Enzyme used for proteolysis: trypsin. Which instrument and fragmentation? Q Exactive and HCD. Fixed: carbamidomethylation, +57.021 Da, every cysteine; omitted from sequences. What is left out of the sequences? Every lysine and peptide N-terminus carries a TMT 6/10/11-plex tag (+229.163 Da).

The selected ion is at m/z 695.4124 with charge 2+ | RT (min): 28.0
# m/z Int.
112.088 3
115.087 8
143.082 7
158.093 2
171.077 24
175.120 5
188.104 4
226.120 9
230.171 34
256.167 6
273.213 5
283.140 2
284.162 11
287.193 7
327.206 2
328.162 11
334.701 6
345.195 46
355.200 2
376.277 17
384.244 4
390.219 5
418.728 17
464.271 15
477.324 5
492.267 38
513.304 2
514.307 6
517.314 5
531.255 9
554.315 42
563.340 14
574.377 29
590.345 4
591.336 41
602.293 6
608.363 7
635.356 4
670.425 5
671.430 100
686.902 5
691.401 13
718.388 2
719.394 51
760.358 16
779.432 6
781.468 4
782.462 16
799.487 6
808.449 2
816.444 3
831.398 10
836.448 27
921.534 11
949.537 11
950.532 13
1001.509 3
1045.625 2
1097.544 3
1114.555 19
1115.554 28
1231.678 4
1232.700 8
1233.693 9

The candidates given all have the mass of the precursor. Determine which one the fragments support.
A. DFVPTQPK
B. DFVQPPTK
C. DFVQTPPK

Answer: B
Match counts for b and y ions: 6 for A, 11 for B and 8 for C.

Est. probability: 0.99
Fragment ions: internal QP = 226.120, tag ion = 230.171, b1 = 345.195, y1 = 376.277, a2 = 464.271, y2 = 477.324, b2 = 492.267, y7-H2O^2 = 514.307, a3 = 563.340, y3 = 574.377, b3 = 591.336, y4 = 671.430, prec-NH3^2 = 686.902, a4 = 691.401, b4 = 719.394, y5-NH3 = 782.462, y5 = 799.487, b5 = 816.444, y7 = 1045.625